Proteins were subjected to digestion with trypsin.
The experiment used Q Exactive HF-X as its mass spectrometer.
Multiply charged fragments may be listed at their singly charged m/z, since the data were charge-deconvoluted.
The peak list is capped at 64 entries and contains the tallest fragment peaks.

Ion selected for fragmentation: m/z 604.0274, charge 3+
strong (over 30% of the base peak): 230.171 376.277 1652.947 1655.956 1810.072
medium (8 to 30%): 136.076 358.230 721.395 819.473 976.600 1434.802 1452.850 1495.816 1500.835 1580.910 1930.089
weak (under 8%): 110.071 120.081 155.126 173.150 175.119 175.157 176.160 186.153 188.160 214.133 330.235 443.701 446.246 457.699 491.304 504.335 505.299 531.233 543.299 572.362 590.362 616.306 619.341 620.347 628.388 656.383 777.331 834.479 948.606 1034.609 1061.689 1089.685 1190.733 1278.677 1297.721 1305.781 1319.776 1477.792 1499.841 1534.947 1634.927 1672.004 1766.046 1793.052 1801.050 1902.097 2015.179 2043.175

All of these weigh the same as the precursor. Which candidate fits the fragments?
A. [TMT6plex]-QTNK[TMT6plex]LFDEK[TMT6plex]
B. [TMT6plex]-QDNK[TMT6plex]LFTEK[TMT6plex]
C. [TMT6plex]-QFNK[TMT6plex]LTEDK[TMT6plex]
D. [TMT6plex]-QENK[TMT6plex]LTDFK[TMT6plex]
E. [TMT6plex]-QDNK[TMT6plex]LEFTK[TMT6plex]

C
b and y ions that find a matching peak: 7 for A, 5 for B, 15 for C, 4 for D and 4 for E.

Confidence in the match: firm, 99%
Fragment ions:
* 120.081 = imm F
* 230.171 = tag ion
* 330.235 = a1
* 358.230 = b1
* 376.277 = y1
* 491.304 = y2
* 505.299 = b2
* 619.341 = b3
* 620.347 = y3
* 721.395 = y4
* 834.479 = y5
* 948.606 = a4
* 976.600 = b4
* 1061.689 = a5
* 1089.685 = b5
* 1190.733 = b6
* 1305.781 = y7
* 1319.776 = b7
* 1434.802 = b8
* 1452.850 = y8
* 1810.072 = p